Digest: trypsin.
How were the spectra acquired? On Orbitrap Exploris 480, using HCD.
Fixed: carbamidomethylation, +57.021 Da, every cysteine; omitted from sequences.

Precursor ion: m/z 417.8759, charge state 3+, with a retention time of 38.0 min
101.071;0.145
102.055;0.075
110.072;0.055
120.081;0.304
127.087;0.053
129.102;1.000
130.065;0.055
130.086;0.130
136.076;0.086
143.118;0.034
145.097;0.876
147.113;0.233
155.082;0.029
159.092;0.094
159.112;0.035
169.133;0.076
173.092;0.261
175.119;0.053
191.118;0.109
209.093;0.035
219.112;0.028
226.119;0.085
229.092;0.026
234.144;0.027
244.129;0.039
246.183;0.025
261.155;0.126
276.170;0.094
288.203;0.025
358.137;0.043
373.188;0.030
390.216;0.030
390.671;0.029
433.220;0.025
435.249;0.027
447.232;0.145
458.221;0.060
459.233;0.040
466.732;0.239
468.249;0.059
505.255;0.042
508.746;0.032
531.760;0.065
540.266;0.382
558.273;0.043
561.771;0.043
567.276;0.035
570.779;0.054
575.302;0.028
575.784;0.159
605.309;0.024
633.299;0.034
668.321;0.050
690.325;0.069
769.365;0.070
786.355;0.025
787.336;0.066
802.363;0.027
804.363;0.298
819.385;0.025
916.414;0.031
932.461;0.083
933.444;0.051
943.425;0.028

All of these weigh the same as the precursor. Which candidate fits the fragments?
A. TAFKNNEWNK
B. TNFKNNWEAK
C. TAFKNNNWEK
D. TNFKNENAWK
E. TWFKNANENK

(A)

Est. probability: 99%
Assigned peaks:
- y1, 147.113
- y2, 261.155
- y3, 447.232
- y5, 690.325
- y6, 804.363
- y7, 932.461
- y7^2, 466.732
- y8^2, 540.266
- y9^2, 575.784
- b2, 173.092
- y1-18, 129.102
- y1-17, 130.086
- y2-17, 244.129
- y6-18, 786.355
- y6-17, 787.336
- y7-17^2, 458.221
- y9-17^2, 567.276
- b2-18, 155.082
- a2, 145.097
- AF-28 internal, 191.118
- AF internal, 219.112
- NN internal, 229.092
- FK internal, 276.170
- NNE internal, 358.137
- FKN internal, 390.216
- imm(E), 102.055
- imm(F), 120.081
- imm(W), 159.092